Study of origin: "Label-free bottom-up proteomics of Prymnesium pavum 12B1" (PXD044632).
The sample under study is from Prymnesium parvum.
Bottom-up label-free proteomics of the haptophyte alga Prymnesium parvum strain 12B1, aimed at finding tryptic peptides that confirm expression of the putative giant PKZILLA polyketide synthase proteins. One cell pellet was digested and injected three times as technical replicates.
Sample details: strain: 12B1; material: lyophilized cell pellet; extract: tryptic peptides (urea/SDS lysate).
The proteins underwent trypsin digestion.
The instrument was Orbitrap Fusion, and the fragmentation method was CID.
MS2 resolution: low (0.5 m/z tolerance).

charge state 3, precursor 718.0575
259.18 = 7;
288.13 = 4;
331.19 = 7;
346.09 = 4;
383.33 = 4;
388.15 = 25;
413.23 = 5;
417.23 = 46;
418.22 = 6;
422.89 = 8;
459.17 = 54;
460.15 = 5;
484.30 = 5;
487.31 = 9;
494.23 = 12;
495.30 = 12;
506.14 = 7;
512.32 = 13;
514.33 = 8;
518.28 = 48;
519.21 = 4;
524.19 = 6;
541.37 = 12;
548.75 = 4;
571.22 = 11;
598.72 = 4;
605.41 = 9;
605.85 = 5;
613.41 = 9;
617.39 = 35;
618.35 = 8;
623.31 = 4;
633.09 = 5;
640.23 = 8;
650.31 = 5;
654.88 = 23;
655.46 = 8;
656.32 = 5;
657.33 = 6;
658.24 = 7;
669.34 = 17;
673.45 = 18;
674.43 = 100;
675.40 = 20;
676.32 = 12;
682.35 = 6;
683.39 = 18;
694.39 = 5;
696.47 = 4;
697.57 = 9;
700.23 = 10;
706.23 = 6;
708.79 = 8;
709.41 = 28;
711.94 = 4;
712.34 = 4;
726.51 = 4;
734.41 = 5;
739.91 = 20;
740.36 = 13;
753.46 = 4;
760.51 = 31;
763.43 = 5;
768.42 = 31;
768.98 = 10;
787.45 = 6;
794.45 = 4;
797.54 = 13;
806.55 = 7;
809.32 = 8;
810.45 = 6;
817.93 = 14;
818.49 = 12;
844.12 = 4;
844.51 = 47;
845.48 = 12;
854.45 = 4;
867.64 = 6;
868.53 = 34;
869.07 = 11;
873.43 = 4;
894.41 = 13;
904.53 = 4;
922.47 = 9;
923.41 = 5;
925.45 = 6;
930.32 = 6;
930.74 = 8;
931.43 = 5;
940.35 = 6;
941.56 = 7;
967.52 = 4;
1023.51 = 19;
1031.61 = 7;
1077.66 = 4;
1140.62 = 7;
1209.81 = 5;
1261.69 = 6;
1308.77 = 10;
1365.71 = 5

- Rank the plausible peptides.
  ALEQVGAKPSDLVGIGVTNQR
Probability correct: 99%

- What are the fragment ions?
  y3: 417.23
y4: 518.28
y5: 617.39
y6: 674.43
y7: 787.45
y8: 844.51
y16^2+: 806.55
y17^3+: 571.22
b5: 541.37
b7: 669.34
b9: 894.41
b12: 1209.81
b12^2+: 605.41
b13: 1308.77
b13^2+: 654.88
b14: 1365.71
b14^2+: 683.39
b15^2+: 739.91
b16^2+: 768.42
b17^2+: 817.93
b18^2+: 868.53
y6-NH3: 657.33
b8 or y16-H2O^2+: 797.54
y3 isotope: 418.22
y4 isotope: 519.21
y5 isotope: 618.35
y6 isotope: 675.40
y8 isotope: 845.48